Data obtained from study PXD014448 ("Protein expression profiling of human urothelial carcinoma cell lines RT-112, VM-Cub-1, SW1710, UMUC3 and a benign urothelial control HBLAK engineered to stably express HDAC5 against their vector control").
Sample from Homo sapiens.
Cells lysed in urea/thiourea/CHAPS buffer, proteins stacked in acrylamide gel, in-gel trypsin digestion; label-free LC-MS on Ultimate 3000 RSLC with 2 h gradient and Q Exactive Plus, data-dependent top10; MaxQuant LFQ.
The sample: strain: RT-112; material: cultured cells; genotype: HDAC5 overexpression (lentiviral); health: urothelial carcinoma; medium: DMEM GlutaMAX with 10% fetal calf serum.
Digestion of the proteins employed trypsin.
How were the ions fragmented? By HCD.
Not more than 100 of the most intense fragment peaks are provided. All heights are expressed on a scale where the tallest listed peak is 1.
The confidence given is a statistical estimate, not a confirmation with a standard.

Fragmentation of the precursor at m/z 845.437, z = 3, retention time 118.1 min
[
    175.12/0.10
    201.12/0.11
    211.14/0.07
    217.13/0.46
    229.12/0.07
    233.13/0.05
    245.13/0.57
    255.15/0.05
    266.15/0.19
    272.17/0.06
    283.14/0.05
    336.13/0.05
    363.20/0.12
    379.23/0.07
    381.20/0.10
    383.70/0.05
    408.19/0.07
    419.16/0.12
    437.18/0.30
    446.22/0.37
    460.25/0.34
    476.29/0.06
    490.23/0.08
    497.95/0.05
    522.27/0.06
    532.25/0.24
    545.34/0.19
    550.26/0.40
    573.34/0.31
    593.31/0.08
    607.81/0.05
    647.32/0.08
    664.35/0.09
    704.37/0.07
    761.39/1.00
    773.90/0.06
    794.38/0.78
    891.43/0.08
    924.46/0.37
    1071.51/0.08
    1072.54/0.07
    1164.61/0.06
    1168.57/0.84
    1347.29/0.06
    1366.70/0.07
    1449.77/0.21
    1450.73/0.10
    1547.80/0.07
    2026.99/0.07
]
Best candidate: (-17.03)-QSHTLPFPPPPALPFYPASAYPR
Estimated confidence: confident, 99%
Mods: cyclisation to pyroglutamate on the N-terminus | Elemental formula: C124H172N28O30 | Matched intensity: 82% | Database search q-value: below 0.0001 | Observed mass: 2533.289 Da | Residues whose order the peaks leave open: Q1-H3, P11-L13, S19-Y21
What each peak is: y1 175.12 | int LP 211.14 | y4-NH3^2 245.13 | y2-NH3 255.15 | int PPA 266.15 | y2 272.17 | b3 336.13 | int PPPA 363.20 | int PPAL 379.23 | y7^2 381.20 | int PFY 408.19 | b4-H2O 419.16 | b4 437.18 | b8^2 446.22 | int PPPPA 460.25 | int PPPAL 476.29 | int PASAY 490.23 | b5-H2O 532.25 | b5 550.26 | int PPPPAL 573.34 | y5 593.31 | b6 647.32 | y6 664.35 | y7 761.39 | y14^2 773.90 | b7 794.38 | b8 891.43 | y8 924.46 | y9 1071.51 | y10 1168.57 | b13 1366.70 | y13 1449.77